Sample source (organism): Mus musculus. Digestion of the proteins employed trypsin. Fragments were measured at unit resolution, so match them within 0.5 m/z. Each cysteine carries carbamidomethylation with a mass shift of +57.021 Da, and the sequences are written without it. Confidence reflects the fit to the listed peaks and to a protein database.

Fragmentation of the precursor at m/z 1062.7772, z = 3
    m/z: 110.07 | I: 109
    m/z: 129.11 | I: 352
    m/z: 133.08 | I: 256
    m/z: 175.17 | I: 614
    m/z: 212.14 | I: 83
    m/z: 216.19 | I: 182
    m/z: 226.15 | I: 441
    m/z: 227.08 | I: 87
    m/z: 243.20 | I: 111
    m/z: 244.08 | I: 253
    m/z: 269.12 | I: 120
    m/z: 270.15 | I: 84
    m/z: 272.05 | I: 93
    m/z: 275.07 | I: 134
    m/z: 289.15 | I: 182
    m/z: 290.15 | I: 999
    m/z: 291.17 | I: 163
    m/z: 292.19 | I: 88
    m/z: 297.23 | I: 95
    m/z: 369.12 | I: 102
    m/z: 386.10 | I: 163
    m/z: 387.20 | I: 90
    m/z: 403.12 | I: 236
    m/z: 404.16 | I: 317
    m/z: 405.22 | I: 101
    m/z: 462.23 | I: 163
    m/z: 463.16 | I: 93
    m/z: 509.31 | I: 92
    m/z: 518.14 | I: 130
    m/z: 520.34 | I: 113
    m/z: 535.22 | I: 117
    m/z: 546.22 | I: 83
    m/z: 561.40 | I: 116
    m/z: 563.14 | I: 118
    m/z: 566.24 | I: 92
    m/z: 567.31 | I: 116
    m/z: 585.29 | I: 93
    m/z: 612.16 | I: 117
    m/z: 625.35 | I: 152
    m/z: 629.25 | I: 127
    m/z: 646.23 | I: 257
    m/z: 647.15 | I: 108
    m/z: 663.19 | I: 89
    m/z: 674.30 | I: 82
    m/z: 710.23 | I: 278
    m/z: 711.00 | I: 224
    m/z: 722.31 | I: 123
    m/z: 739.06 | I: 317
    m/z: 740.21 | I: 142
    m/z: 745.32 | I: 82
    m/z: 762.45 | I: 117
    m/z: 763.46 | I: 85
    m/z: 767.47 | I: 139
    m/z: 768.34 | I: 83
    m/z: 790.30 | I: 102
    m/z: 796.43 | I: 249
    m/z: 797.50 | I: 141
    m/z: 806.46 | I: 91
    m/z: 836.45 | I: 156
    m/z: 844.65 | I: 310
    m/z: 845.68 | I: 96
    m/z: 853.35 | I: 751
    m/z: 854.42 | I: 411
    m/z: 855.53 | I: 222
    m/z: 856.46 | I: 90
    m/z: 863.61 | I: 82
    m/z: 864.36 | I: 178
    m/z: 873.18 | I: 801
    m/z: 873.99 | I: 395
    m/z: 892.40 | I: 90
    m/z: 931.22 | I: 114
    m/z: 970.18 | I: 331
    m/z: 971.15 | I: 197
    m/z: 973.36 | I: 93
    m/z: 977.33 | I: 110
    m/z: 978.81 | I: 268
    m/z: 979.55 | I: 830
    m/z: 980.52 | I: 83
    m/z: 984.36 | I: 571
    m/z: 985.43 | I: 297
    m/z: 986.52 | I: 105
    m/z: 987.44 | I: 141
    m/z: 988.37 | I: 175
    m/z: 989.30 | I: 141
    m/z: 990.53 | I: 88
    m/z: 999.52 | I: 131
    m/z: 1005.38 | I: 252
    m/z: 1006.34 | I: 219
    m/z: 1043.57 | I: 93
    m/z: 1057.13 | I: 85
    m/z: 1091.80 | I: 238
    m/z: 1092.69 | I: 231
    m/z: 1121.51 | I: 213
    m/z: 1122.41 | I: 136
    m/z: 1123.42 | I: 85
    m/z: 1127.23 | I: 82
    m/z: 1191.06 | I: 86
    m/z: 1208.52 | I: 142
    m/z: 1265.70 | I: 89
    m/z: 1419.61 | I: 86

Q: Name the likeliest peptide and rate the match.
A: {"NECNQCKAPKPDGPGGGPGGSHMGGNYGDDR": "99%"}

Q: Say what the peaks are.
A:
175.17 → y1
290.15 → y2
405.22 → y3
462.23 → y4
625.35 → y5
853.35 → y8
984.36 → y9
1121.51 → y10
561.40 → y10²⁺
1208.52 → y11
1419.61 → y14
739.06 → y15²⁺
767.47 → y16²⁺
844.65 → y18²⁺
873.18 → y19²⁺
978.81 → y21²⁺
1091.80 → y23²⁺
1127.23 → y24²⁺
1191.06 → y25²⁺
244.08 → b2
404.16 → b3
518.14 → b4
646.23 → b5
1005.38 → b8
226.15 → b2-H2O
386.10 → b3-H2O
988.37 → b8-NH3
110.07 → imm(H)
647.15 → b5 M+1
854.42 → y8 M+1
985.43 → y9 M+1
989.30 → b8-NH3 M+1
1122.41 → y10 M+1

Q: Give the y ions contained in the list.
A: y1, y2, y3, y4, y5, y8, y9, y10, y11, y14, y15, y16, y18, y19, y21, y23, y24 and y25.

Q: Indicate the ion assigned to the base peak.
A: The ion y2 accounts for m/z 290.15: the last 2 residues (DR), charge 1+.